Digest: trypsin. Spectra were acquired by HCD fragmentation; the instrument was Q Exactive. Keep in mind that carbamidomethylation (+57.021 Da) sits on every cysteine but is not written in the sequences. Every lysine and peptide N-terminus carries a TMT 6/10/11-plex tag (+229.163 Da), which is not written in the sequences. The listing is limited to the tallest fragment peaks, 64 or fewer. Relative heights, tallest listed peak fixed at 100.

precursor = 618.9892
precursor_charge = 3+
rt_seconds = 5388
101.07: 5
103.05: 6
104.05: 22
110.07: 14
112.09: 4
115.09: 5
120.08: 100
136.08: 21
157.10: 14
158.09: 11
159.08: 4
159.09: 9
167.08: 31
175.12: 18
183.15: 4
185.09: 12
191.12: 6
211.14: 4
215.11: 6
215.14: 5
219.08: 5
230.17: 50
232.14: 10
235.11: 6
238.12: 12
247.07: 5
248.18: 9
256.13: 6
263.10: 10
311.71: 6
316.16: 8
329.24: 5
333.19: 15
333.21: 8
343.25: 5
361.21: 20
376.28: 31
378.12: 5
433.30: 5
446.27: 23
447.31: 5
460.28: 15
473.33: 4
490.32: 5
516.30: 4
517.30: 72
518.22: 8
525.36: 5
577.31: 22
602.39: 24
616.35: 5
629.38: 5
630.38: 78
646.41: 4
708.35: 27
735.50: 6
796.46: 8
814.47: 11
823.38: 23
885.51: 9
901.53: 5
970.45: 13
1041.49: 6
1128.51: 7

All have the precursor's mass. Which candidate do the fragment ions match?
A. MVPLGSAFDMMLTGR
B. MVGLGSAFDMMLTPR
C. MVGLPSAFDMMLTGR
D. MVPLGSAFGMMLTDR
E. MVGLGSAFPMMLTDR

Answer: C, MVGLPSAFDMMLTGR.

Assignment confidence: very high, 99%
Identified fragments: 104.05 imm(M), 112.09 imm(R-NH3), 120.08 imm(F), 157.10 int(VG), 158.09 y1-NH3, 159.08 int(SA), 167.08 int(PS-H2O), 175.12 y1, 183.15 int(LP-CO), 185.09 int(PS), 211.14 int(LP), 215.11 y2-NH3, 215.14 int(LT), 219.08 int(DM-CO), 230.17 intact tag, 232.14 y2, 235.11 int(FD-CO), 238.12 int(PSA-H2O), 247.07 int(DM), 256.13 int(PSA), 263.10 int(FD), 316.16 y3-NH3, 333.19 y3, 333.21 a1, 361.21 b1, 378.12 int(DMM), 446.27 y4, 460.28 b2, 517.30 b3, 518.22 int(PSAFD), 577.31 y5, 602.39 a4, 630.38 b4, 708.35 y6, 796.46 b6-H2O, 814.47 b6, 823.38 y7, 885.51 b7, 970.45 y8, 1041.49 y9, 1128.51 y10